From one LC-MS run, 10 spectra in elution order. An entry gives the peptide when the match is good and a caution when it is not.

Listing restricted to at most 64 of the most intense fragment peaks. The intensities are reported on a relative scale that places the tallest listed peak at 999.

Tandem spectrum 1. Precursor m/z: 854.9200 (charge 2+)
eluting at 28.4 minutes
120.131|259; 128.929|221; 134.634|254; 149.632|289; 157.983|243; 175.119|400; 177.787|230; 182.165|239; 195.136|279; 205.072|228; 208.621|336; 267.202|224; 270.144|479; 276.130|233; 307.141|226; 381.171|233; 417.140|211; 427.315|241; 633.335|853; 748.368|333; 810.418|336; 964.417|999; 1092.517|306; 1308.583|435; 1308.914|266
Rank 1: LSSISEKSEN(+0.98)GGSGSLR
Confidence in the match: 90%
Elemental formula: C68H117N21O30 | Error: -1.2 ppm | Precursor neutral mass: 1707.825 Da
Fragment ions: 175.12 y(1); 270.14 b(3)-H2O; 633.34 y(7); 748.37 y(8); 964.42 y(10); 1092.52 y(11); 1308.58 y(13)

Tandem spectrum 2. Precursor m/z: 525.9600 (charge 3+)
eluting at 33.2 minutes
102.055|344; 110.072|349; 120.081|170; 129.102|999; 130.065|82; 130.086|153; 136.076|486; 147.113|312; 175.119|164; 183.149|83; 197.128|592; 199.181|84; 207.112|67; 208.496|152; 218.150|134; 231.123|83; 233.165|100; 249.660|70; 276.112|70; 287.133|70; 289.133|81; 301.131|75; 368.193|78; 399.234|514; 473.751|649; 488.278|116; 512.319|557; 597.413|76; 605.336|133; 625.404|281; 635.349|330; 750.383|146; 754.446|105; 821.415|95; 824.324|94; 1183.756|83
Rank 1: RIEILESEC(+57.02)KVAK via the M+1 peak
Confidence in the match: 99%
Elemental formula: C67H119N19O22S | Precursor neutral mass: 1574.858 Da (M+1 peak)
Fragment ions: 102.06 immonium E; 129.10 y(1)-H2O; 130.09 y(1)-NH3; 147.11 y(1); 218.15 y(2); 399.23 b(3); 512.32 b(4); 625.40 b(5); 754.45 b(6); 821.42 y(7)

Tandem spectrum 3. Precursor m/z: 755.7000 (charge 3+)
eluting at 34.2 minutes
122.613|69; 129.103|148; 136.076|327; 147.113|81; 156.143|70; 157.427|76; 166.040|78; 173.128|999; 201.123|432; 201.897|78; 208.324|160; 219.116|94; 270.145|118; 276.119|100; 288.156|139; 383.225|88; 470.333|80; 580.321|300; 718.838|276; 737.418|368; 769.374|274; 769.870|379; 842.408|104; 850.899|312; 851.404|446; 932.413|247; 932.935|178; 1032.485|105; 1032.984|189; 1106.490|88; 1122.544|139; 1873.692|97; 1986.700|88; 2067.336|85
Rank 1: SISLYYTGEKGQN(+0.98)QDYRGGK
Confidence in the match: 20%
Lower-ranked matches: SISLYYTGEKGQNQDYRGGK via the M+1 peak - 15%; SISLYYTGEKGQNQ(+0.98)DYRGGK - 5%; SISLYYTGEKGQ(+0.98)NQDYRGGK - 5%
Precursor neutral mass: 2264.078 Da
Fragment ions for the leading candidate: 129.10 y(1)-H2O; 136.08 immonium Y; 147.11 y(1); 173.13 a(2); 201.12 b(2); 270.15 b(3)-H2O; 288.16 b(3); 383.23 b(4)-H2O; 580.32 y(5); 769.87 y(14) 2+; 851.40 y(15) 2+; 932.94 y(16) 2+; 1032.98 y(18) 2+; 1106.49 y(10)-NH3

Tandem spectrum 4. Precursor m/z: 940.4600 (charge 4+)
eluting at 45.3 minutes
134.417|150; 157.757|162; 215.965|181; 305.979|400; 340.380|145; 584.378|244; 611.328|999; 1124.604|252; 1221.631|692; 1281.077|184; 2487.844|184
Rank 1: QQLSEMKSHVEDGDIAGAPASSPEAPPAEQDPVQLK via the M+2 peak
Confidence in the match: 55%
Precursor neutral mass: 3757.811 Da (M+2 peak)
Fragment ions: 584.38 y(5); 611.33 y(11) 2+; 1124.60 y(10); 1221.63 y(11)

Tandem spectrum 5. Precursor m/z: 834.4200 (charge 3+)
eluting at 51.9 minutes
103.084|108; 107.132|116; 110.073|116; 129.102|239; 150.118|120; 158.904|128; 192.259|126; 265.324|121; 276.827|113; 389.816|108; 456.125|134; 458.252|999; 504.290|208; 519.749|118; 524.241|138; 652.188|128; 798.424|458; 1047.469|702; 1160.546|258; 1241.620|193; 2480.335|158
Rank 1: RVTFPSDEDIVSGAVEPKDPWR via the M+1 peak
Confidence in the match: 90%
Elemental formula: C111H170N30O36 | Precursor neutral mass: 2500.238 Da (M+1 peak)
Fragment ions: 458.25 y(3); 504.29 b(4); 524.24 b(9) 2+; 798.42 y(6); 1047.47 b(9); 1160.55 b(10); 1241.62 y(11)

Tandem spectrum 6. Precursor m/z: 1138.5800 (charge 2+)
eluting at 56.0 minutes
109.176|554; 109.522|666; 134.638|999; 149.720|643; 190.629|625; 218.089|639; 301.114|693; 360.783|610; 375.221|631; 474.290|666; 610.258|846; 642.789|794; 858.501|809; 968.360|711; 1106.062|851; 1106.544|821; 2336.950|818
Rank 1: NGEKM(+15.99)SINAEEVVVGDLVEVK via the M+1 peak
Confidence in the match: 85%
Elemental formula: C96H163N25O36S | Precursor neutral mass: 2275.145 Da (M+1 peak)
Fragment ions: 301.11 b(3); 375.22 y(3); 474.29 y(4); 610.26 b(11) 2+; 858.50 y(8)

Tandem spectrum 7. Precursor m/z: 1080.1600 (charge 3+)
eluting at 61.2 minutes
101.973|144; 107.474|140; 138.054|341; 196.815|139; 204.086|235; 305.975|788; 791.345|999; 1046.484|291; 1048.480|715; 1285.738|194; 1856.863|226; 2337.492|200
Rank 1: SSRNPFEEVSGLEEEEAGELGSLPNGTSC(+57.02)R via the M+1 peak
Confidence in the match: 60%
Precursor neutral mass: 3237.458 Da (M+1 peak)
Fragment ions: 791.35 y(7); 1046.48 b(9); 1048.48 y(10)

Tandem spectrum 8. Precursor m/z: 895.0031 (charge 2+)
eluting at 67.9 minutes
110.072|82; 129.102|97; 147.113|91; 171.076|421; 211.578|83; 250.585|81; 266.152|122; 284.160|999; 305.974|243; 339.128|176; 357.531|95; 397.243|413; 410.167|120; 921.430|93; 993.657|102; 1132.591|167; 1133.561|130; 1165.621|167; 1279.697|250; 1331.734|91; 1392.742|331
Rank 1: (+42.01)-AGLILFGNDDKMLLVK
Confidence in the match: 40%
Precursor neutral mass: 1787.992 Da
Fragment ions: 129.10 y(1)-H2O; 147.11 y(1); 171.08 b(2); 266.15 b(3)-H2O; 284.16 b(3); 397.24 b(4); 1132.59 y(10); 1279.70 y(11); 1392.74 y(12)

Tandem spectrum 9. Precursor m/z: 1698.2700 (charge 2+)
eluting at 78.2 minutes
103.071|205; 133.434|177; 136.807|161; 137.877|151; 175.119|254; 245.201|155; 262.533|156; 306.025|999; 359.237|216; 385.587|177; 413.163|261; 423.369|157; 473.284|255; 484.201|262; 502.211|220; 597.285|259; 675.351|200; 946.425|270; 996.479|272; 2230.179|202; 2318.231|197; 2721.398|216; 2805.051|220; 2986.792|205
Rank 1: EDSVALYDAIM(+15.99)NAGQEEGIDNFGTYAMNALR via the M+1 peak
Confidence in the match: 50%
Precursor neutral mass: 3394.525 Da (M+1 peak)
Fragment ions: 175.12 y(1); 359.24 y(3); 413.16 b(4)-H2O; 473.28 y(4); 484.20 b(5)-H2O; 502.21 b(5); 597.29 b(6)-H2O; 675.35 y(6); 946.43 b(9)-H2O; 996.48 y(9)

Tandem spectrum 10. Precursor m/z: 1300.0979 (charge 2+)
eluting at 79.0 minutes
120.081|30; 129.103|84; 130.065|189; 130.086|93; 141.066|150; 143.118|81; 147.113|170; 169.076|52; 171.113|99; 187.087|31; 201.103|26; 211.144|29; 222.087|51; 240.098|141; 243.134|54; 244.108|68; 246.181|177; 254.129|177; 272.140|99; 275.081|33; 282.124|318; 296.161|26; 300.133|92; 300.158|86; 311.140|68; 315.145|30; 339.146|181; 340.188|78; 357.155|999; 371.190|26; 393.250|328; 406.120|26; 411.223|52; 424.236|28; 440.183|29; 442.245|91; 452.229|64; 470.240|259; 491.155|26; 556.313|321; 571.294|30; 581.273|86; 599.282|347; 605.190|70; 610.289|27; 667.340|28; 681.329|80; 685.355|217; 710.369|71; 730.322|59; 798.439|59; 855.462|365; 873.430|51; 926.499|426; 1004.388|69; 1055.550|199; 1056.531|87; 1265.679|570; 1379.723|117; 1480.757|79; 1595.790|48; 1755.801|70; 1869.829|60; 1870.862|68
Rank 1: (+42.01)-AWGLEMNC(+57.02)DTNPLEAGLEYFVK
Confidence in the match: 80%
Precursor neutral mass: 2598.181 Da
Fragment ions: 120.08 immonium F; 129.10 y(1)-H2O; 130.09 y(1)-NH3; 143.12 int GL-CO; 147.11 y(1); 171.11 int GL; 211.14 int PL; 243.13 int LE; 244.11 int WG; 246.18 y(2); 272.14 a(2); 275.08 int NC(+57.02); 282.12 b(2)-H2O; 300.13 b(2); 311.14 int YF; 339.15 b(3)-H2O; 340.19 int PLE; 357.16 b(3); 371.19 int LEAG; 393.25 y(3); 406.12 int MNC(+57.02); 411.22 int PLEA; 440.18 int EYF; 442.25 a(4); 452.23 b(4)-H2O; 470.24 b(4); 491.16 int NC(+57.02)DT; 556.31 y(4); 581.27 b(5)-H2O; 599.28 b(5); 667.34 y(5)-H2O; 685.36 y(5); 730.32 b(6); 798.44 y(6); 855.46 y(7); 926.50 y(8); 1004.39 b(8); 1055.55 y(9); 1265.68 y(11); 1379.72 y(12); 1480.76 y(13); 1595.79 y(14)

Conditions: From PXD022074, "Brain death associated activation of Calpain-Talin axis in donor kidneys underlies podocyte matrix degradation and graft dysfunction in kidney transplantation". Taxonomy: Homo sapiens. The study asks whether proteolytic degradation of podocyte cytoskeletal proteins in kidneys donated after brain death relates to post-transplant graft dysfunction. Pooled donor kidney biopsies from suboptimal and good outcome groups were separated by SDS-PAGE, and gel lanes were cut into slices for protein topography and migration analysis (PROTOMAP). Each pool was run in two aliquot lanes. Conditions of this sample: run type: fraction series; material: kidney cortex biopsy, pooled; fraction: gel slice 08. Cleavage enzyme: trypsin. Mass spectrometer used: Q Exactive HF.